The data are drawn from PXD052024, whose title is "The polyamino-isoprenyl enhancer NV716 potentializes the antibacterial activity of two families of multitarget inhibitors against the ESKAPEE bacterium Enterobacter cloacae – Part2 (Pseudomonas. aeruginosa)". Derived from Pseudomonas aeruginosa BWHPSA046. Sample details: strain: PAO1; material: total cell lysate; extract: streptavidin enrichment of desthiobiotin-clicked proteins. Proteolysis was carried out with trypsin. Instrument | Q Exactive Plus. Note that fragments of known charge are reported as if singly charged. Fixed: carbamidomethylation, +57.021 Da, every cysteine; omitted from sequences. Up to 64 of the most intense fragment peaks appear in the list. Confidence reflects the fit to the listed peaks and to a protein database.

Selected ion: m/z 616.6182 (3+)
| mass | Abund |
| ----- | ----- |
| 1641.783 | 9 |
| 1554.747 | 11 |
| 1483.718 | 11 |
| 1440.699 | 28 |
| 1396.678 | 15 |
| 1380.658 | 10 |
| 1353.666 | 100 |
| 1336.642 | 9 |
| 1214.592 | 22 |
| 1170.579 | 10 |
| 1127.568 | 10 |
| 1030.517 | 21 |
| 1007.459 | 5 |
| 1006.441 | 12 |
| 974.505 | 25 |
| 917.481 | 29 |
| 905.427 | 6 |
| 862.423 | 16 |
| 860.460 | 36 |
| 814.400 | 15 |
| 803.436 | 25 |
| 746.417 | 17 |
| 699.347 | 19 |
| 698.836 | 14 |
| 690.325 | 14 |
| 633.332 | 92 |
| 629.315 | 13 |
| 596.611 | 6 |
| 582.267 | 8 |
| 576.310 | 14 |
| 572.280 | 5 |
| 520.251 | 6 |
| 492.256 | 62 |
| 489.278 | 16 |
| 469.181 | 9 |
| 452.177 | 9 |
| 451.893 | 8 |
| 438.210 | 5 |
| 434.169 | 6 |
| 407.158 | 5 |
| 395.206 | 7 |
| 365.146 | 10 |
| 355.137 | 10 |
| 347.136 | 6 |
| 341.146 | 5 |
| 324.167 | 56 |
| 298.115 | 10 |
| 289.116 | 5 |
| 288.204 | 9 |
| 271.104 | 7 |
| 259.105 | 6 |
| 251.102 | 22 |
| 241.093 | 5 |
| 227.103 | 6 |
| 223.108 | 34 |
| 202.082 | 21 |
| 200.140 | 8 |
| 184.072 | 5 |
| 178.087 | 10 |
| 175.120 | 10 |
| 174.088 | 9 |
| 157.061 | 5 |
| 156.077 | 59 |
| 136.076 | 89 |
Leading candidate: YSNSPENAK(carb)NAHPAPAH
Confidence: 0.85
Explained intensity: 41% | Protein's organism: Pseudomonas aeruginosa | Measured neutral mass: 1846.833 Da
Marked peaks: 136.076 is imm. Y, 492.256 is y5, 156.077 is y1, 324.167 is y3, 223.108 is a2, 251.102 is b2, 1396.678 is y13, 814.400 is y8, 698.836 is y13 2+, 690.325 is y13-NH3 2+, 629.315 is y6, 1483.718 is y14, 1170.579 is y11, 365.146 is b3, 452.177 is b4, 395.206 is y4, 271.104 is int. SNS-H2O, 434.169 is b4-H2O, 347.136 is b3-H2O, 520.251 is y10-NH3 2+, 289.116 is int. SNS, 341.146 is int. PEN